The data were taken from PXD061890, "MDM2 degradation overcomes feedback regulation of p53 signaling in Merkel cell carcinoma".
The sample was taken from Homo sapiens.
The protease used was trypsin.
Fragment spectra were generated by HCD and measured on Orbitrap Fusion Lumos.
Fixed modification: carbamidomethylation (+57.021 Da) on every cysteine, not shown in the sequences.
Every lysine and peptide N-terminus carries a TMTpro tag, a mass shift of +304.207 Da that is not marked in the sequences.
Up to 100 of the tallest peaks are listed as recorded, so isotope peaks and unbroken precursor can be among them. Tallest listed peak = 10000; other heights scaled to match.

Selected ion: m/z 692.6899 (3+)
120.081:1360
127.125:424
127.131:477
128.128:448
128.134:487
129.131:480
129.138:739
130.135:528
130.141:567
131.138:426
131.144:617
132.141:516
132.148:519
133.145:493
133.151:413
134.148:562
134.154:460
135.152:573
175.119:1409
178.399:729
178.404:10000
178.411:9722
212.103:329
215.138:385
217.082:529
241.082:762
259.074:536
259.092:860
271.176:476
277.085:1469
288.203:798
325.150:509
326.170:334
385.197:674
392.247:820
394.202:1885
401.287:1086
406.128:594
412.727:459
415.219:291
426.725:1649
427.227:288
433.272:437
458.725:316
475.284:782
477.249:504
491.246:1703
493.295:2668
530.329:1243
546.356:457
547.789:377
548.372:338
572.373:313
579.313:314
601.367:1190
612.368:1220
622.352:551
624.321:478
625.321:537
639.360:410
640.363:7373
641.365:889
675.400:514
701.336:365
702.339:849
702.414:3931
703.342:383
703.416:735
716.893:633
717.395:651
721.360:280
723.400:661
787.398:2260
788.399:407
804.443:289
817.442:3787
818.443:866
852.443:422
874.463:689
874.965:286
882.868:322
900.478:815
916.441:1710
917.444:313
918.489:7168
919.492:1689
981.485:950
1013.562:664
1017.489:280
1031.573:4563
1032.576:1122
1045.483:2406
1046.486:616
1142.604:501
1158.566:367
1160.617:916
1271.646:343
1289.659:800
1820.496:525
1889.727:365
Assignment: STFM(ox)EELTDTAEIIR
Confidence: secure, 99%
Runners-up: none in contention
Formula: C83[13C]7H147N19[15N]2O32S; Theoretical neutral mass: 2075.0417 Da; Precursor mass error: +3.0 ppm; Matched intensity: 66%; Protein: DNA mismatch repair protein Msh3 (MSH3, P20585); Protein positions: 950-964; Observed mass: 2075.048 Da; Residues whose order the peaks leave open: none
What each peak is: 175.119 y1 | 288.203 y2 | 401.287 y3 | 530.329 y4 | 601.367 y5 | 702.414 y6 | 817.442 y7 | 918.489 y8 | 1031.573 y9 | 1160.617 y10 | 1289.659 y11 | 392.247 b1 | 493.295 b2 | 640.363 b3 | 787.398 b4 | 916.441 b5 | 1045.483 b6 | 1158.566 b7 | 271.176 y2-NH3 | 900.478 y8-H2O | 1013.562 y9-H2O | 1142.604 y10-H2O | 1271.646 y11-H2O | 475.284 b2-H2O | 622.352 b3-H2O | 723.400 b4-CH4SO | 852.443 b5-CH4SO | 981.485 b6-CH4SO | 612.368 a3 | 1017.489 a6 | 215.138 int. LT | 217.082 int. TD | 241.082 int. EE-H2O | 259.074 int. M(ox)E-H2O | 259.092 int. EE | 277.085 int. M(ox)E | 406.128 int. M(ox)EE | 415.219 int. TAEI | 120.081 imm. F | 127.125 reporter | 127.131 reporter | 128.128 reporter | 128.134 reporter | 129.131 reporter | 129.138 reporter | 130.135 reporter | 130.141 reporter | 131.138 reporter | 131.144 reporter | 132.141 reporter | 132.148 reporter | 133.145 reporter | 133.151 reporter | 134.148 reporter | 134.154 reporter | 135.152 reporter | 641.365 b3 isotope | 703.416 y6 isotope | 788.399 b4 isotope | 818.443 y7 isotope | 917.444 b5 isotope | 919.492 y8 isotope | 1032.576 y9 isotope | 1046.486 b6 isotope